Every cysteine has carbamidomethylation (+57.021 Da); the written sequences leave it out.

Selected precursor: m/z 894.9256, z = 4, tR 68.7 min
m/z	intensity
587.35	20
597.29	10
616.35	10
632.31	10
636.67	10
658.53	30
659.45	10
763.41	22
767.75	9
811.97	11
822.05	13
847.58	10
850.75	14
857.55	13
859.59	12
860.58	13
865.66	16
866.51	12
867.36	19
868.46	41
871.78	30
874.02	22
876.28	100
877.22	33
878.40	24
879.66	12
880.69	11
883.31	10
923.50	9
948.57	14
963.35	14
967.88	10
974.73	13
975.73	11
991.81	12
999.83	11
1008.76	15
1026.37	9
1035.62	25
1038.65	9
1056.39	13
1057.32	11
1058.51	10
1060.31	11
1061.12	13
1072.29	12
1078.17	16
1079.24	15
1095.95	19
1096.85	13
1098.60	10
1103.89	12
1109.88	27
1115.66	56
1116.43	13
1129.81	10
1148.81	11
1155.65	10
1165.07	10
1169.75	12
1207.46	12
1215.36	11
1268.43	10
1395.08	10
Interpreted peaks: 587.35 y(5)+, 658.53 y(6)+ +A, 923.50 y(17)++, 1038.65 y(19)++ +Q(+0.98)T, 1095.95 y(20)++ +D, 868.46 y(8)-H2O+, 659.45 y(6)+ isotope
Best match: MSDLLQDVNQQLDQ(+0.98)TANTLESTDQDIANQIRG with an M+1 precursor (less likely, 35%); alternatively MSDLLQDVNQQLDQTANTLESTDQ(+0.98)DIANQIRG with an M+1 precursor (less likely, 25%)
Precursor neutral mass: 3575.673 Da (M+1 peak)

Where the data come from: Species sampled: Bacillus subtilis subsp. subtilis str. 168. Sample details: strain: 168 trp+; material: cells (intracellular proteins); extract: Lys-C digest; method: LTQ Orbitrap Elite, CID. Fragmentation by CID. Low-resolution MS/MS; allow 0.5 m/z on fragment masses.